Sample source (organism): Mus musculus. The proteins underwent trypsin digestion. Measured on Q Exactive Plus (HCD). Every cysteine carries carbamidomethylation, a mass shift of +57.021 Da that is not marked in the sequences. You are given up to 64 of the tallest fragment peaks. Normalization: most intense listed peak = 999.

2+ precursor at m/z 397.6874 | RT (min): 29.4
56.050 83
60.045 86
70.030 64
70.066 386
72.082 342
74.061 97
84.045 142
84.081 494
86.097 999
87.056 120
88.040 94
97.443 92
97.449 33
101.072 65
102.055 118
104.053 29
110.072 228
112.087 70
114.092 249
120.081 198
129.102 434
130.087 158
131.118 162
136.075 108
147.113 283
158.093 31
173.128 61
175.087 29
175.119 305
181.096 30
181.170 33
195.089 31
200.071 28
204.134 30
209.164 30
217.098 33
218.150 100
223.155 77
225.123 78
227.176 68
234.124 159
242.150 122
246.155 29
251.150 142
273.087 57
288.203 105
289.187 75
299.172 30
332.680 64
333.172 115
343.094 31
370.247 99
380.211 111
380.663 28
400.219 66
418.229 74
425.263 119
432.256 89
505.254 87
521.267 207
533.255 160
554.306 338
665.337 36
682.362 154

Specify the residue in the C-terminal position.
Lysine, symbol K.

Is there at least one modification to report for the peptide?
The answer is no.

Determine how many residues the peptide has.
7 amino acid residues.

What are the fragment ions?
immonium E-H2O: 84.045
immonium K-NH3: 84.081
a1: 87.056
immonium D: 88.040
immonium E: 102.055
immonium F: 120.081
y1-H2O: 129.102
y1-NH3: 130.087
y1: 147.113
y2: 218.150
a2: 234.124
y3: 289.187
y4-H2O: 400.219
y4: 418.229
y5: 533.255

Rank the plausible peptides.
* NFDEAAK - 99%

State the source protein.
Cytochrome c oxidase assembly factor 7 (Coa7, Q921H9), residues 50 to 56.

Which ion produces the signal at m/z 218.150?
m/z 218.150 is due to y2, that is, the last 2 residues (AK), charge 1+.

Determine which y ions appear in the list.
y1, y2, y3, y4 and y5.